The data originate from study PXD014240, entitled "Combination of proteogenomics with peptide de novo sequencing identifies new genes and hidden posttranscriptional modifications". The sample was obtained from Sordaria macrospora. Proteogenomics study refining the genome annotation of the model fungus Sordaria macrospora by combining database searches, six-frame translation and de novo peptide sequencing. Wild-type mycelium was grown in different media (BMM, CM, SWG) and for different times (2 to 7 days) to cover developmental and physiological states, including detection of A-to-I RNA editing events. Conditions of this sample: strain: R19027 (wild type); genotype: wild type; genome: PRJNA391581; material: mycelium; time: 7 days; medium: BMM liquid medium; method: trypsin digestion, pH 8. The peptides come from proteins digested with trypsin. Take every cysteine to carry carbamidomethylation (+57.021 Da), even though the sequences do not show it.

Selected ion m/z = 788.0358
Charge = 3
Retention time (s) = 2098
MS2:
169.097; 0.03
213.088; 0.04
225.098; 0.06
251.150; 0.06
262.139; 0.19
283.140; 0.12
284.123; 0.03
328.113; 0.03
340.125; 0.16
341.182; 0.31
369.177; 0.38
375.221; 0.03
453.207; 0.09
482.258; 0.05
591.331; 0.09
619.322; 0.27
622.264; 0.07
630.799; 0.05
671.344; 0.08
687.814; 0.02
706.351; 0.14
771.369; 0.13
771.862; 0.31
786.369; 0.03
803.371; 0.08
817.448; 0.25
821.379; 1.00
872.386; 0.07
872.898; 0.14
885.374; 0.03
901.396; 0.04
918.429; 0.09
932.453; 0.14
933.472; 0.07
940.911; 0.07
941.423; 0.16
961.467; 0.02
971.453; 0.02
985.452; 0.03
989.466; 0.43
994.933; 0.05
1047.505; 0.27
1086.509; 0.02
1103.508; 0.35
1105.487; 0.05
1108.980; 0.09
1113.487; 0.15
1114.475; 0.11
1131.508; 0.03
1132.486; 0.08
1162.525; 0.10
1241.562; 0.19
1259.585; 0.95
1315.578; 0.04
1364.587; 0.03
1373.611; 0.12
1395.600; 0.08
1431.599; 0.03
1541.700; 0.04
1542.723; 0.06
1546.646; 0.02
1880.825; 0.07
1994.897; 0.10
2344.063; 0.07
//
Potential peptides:
- [Gln->pyro-Glu]-QSAVLHSDPANPDDDGRTQLDK: 0.99
Modified residues: cyclisation to pyroglutamate on the N-terminus
Chemical formula: C97H152N30O39
Theoretical neutral mass: 2361.0833 Da
Precursor error: +1.0 ppm
Explained intensity: 75%
Bond coverage: 13 of 21
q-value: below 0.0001
Neutral mass: 2361.086 Da
Residues whose order the peaks leave open: Q1-V4, G16-Q19, D21-K22
Annotated peaks: 262.14 y2 +DK; 375.22 y3 +L; 817.45 y7; 1047.51 y9 +DD; 1162.53 y10 +D; 1259.59 y11 +P; 1373.61 y12 +N; 1541.70 y14 +PA; 771.37 y14²⁺; 872.39 y16²⁺ +SD; 1880.83 y17 +H; 940.91 y17²⁺; 369.18 b4; 482.26 b5 +L; 619.32 b6 +H; 706.35 b7 +S; 821.38 b8 +D; 918.43 b9 +P; 989.47 b10 +A; 1103.51 b11 +N; 1315.58 b13 +PD; 1241.56 y11-H2O; 803.37 b8-H2O; 901.40 b9-NH3; 971.45 b10-H2O; 985.45 b19-H2O²⁺; 341.18 a4; 961.47 a10; 169.10 internal PA; 213.09 internal DP; 225.10 internal HS; 251.15 internal LH; 283.14 internal PAN; 284.12 internal DPA; 328.11 internal PDD; 340.13 internal HSD; 453.21 internal LHSD